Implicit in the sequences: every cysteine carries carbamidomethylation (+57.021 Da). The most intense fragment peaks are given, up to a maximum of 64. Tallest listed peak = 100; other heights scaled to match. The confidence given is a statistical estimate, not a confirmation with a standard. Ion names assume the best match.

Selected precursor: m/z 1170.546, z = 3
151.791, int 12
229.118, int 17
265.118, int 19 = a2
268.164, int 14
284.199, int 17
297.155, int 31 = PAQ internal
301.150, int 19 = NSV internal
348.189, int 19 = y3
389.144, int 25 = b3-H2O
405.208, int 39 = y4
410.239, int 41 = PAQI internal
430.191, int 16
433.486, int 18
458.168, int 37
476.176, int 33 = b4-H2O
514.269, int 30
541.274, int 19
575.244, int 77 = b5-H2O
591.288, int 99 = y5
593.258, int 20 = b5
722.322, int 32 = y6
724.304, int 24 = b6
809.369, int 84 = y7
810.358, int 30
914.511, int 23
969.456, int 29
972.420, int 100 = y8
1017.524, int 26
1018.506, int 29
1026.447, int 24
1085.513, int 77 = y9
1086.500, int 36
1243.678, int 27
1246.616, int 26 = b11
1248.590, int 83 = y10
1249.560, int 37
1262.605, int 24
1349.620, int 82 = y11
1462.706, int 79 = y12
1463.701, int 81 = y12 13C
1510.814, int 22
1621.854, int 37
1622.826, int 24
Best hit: EYNSVMPAQILSDEDAANVLTYIYSMWGNSK (90%)
PTMs: none | Molecular formula: C155H233N37O52S2 | Theoretical neutral mass: 3508.6167 Da | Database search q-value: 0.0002 | Protein match: Copper-containing nitrite reductase (B9G79_06270, A0A1Z3N6X4) | Neutral mass: 3508.616 Da | Order not fixed by the main ion series: E1-V5, P7-L11, S12-V19, N29-K31

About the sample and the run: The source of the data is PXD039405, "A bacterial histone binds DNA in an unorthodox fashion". Sample details: organism: Bdellovibrio bacteriovorus; material: cells; extract: whole cell extract; method: Q Exactive, HCD, 120 min gradient. Protease: trypsin. Method used for fragmentation: HCD.